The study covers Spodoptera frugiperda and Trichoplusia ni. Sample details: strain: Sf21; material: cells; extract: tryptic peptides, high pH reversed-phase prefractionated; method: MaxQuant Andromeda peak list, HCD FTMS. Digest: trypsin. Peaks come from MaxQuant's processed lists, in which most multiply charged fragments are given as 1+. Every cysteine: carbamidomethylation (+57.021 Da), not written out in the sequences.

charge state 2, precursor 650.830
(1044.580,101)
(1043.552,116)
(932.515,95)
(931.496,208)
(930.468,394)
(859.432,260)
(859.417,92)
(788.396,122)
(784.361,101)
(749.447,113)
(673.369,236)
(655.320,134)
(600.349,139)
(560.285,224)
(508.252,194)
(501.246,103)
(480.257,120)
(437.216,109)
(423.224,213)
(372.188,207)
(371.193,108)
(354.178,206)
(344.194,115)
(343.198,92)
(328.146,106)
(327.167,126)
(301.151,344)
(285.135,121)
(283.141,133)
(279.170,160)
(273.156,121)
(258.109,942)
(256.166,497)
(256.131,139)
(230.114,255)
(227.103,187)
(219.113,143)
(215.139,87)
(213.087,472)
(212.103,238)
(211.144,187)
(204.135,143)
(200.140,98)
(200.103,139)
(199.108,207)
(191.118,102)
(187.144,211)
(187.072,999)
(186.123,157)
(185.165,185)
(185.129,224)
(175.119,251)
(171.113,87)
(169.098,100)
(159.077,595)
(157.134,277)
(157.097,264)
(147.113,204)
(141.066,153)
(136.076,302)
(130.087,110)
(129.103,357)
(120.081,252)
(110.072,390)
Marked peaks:
147.11	y1
423.22	y3
560.29	y4
673.37	y5
788.40	y6
859.43	y7
930.47	y8
1043.55	y9
187.07	b2
258.11	b3
371.19	b4
129.10	y1-H2O
130.09	y1-NH3
159.08	a2
230.11	a3
343.20	a4
256.17	AAL internal
437.22	ADLH internal
110.07	H immonium
120.08	F immonium
Call: N[Deamidated]AALAADLHFEK - 0.98
Modified residues: deamidation on N1; Calculated mass: 1299.6459 Da; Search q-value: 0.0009; Measured neutral mass: 1299.645 Da